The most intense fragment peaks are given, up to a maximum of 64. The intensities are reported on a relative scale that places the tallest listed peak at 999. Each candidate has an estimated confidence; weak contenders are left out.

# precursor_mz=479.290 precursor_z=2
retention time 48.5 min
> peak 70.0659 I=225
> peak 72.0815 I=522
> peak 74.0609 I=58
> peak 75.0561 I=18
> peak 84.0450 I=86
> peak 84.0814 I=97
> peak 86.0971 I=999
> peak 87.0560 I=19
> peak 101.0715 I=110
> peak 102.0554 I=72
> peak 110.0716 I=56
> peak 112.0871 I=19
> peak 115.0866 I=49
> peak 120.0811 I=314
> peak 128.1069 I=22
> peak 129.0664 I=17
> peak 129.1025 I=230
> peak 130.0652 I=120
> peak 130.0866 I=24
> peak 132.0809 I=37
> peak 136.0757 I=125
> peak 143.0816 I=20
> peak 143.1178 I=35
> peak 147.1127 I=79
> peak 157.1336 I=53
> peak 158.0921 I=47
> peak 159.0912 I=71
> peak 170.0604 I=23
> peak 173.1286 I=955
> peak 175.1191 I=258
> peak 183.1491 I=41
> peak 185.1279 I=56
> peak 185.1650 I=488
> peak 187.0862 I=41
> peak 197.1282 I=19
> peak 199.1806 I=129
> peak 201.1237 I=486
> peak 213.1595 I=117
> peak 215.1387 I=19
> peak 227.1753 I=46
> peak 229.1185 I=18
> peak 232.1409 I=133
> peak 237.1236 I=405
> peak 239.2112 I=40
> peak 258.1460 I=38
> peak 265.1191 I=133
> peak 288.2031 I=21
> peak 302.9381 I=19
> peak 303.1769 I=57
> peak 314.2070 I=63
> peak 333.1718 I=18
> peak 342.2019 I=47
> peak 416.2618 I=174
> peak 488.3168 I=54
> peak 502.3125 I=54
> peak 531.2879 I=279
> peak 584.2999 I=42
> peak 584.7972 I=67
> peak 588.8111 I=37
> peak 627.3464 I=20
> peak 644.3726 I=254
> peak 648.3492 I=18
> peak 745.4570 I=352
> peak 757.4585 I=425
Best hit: TVLLDLAGR - almost certain, 99%
Chemical formula: C42H76N12O13
Theoretical neutral mass: 956.5655 Da
Matched intensity: 65%
Cleavages seen: 7 of 8
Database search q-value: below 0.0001
Observed mass: 956.565 Da
Order not fixed by the main ion series: T1-V2
Ion assignments: 72.0815 -> V immonium, 74.0609 -> a1, 86.0971 -> L/I immonium, 101.0715 -> int AG-CO, 112.0871 -> R-NH3 immonium, 129.0664 -> int AG, 157.1336 -> int LA-CO, 158.0921 -> y1-NH3, 173.1286 -> a2, 175.1191 -> y1, 185.1279 -> int LA, 185.1650 -> int VL-CO, 199.1806 -> int LL-CO, 201.1237 -> b2, 213.1595 -> int VL, 227.1753 -> int LL, 229.1185 -> int LD, 232.1409 -> y2, 303.1769 -> y3, 314.2070 -> b3, 342.2019 -> int LLD, 416.2618 -> y4, 531.2879 -> y5, 627.3464 -> y6-NH3, 644.3726 -> y6, 757.4585 -> y7

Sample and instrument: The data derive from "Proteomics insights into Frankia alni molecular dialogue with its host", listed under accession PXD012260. Source species: Frankia alni ACN14a. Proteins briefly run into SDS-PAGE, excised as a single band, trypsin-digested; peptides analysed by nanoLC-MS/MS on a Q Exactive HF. Conditions of this sample: strain: ACN14a. Digestion was done with trypsin.